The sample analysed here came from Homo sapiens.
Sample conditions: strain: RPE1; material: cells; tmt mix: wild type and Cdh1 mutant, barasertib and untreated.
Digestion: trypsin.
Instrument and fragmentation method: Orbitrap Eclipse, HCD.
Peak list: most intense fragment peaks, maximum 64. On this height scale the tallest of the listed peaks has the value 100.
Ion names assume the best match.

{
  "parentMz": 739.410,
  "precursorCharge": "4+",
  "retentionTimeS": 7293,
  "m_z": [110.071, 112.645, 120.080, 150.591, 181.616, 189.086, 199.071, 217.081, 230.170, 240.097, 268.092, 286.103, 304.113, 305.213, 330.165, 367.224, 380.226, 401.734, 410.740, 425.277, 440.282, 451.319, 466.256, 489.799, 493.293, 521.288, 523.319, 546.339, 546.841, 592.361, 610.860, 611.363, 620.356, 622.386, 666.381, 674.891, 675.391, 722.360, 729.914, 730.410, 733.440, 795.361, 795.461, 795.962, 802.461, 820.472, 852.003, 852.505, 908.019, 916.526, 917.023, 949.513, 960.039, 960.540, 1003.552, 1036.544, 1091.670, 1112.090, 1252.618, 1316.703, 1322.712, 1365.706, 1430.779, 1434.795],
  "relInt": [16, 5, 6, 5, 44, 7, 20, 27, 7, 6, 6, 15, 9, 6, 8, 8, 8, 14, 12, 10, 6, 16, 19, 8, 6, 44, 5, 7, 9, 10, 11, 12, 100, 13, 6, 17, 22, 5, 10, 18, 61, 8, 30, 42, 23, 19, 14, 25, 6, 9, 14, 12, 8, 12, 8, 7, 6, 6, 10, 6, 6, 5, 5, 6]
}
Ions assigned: 620.356: b3, 733.440: b4, 521.288: b2, 795.962: y10²⁺ iso1, 795.461: y10²⁺, 217.081: SE internal, 852.505: y11²⁺ iso1, 802.461: b5-H2O, 675.391: y8²⁺ iso1, 199.071: SE-H2O internal, 820.472: b5, 730.410: y9-NH3²⁺, 674.891: y8²⁺, 451.319: y1, 286.103: SES-H2O internal, 852.003: y11²⁺, 917.023: y12²⁺ iso1, 611.363: y7²⁺ iso1, 960.540: y13²⁺ iso1, 949.513: b6, 610.860: y7²⁺, 592.361: a3, 729.914: y9-H2O²⁺, 425.277: y4²⁺, 1252.618: b9, 304.113: SES internal, 916.526: y12²⁺, 546.841: y6²⁺ iso1, 1003.552: y14²⁺, 489.799: y5²⁺, 960.039: y13²⁺, 330.165: LSE internal, 189.086: SE-CO internal, 546.339: y6²⁺, 1036.544: b7, 305.213: tag ion, 1091.670: y6, 666.381: y8-NH3²⁺, 493.293: a2, 908.019: y12-NH3²⁺, 1365.706: b10
Sequence: (+304.21)-SEVLSESSELLQQELEELRK(+304.21) [very high, 99%]
Chemical formula: C115[13C]14H218N28[15N]4O45
Calculated mass: 2953.6105 Da
Backbone bonds with an ion: 15 of 19
Measured neutral mass: 2953.611 Da
Residues whose order the peaks leave open: S1-E2, L11-Q12, E17-R19